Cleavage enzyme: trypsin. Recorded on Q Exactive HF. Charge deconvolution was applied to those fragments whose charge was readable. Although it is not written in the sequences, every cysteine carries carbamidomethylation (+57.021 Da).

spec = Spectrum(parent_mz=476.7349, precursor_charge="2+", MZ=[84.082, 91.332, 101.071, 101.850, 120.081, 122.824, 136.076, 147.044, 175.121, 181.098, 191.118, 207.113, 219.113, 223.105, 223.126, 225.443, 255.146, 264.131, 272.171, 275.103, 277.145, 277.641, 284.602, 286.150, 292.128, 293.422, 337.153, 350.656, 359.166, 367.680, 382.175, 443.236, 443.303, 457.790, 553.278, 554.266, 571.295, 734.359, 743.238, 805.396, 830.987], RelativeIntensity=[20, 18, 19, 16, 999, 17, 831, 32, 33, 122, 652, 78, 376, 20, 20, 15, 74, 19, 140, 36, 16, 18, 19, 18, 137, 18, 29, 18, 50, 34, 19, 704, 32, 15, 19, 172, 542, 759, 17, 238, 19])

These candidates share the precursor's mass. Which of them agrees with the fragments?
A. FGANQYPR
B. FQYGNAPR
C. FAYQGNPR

(C)
The b and y ions that match come to 3 for A, 3 for B and 10 for C.

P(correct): 0.99
Matched peaks: Q immonium = 101.071, F immonium = 120.081, Y immonium = 136.076, y1 = 175.121, a2 = 191.118, b2 = 219.113, y2-17 = 255.146, y2 = 272.171, y5-17^2 = 277.641, y5^2 = 286.150, int(YQ) = 292.128, y6-17^2 = 359.166, y6^2 = 367.680, b3 = 382.175, y4 = 443.236, y5-17 = 554.266, y5 = 571.295, y6 = 734.359, y7 = 805.396